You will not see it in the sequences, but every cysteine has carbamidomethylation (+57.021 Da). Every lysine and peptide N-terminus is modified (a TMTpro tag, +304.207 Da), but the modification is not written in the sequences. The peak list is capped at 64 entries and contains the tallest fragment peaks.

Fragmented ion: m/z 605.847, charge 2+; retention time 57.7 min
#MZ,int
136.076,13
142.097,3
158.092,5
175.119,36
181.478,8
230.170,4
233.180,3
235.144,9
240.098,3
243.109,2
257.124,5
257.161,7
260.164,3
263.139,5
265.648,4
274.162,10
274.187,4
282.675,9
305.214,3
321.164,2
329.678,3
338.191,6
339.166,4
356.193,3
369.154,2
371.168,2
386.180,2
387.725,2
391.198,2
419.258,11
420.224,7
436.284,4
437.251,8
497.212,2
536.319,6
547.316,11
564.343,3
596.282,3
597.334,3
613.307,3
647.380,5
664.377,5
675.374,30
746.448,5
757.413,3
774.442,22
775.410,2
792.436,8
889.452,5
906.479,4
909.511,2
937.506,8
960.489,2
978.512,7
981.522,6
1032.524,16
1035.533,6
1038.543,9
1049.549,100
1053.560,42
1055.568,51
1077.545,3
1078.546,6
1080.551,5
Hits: {"NQQVYVR": "99%"}
Backbone bonds with an ion: 6 of 6
Protein's organism: Mus musculus
Precursor neutral mass: 1209.679 Da
Residues whose order the peaks leave open: none
Fragment assignments: 175.119 y1 | 274.187 y2 | 437.251 y3 | 536.319 y4 | 664.377 y5 | 792.436 y6 | 419.258 b1 | 547.316 b2 | 675.374 b3 | 774.442 b4 | 937.506 b5 | 158.092 y1-NH3 | 257.161 y2-NH3 | 420.224 y3-NH3 | 775.410 y6-NH3 | 757.413 b4-NH3 | 647.380 a3 | 746.448 a4 | 909.511 a5 | 597.334 parent-NH3^2 | 356.193 QQV internal | 391.198 QVY internal | 136.076 imm Y | 305.214 intact tag

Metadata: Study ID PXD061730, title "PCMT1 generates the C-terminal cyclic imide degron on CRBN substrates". The study's record names Homo sapiens and Mus musculus. Enzymatic digestion was performed using trypsin. Acquired on Orbitrap Eclipse with HCD.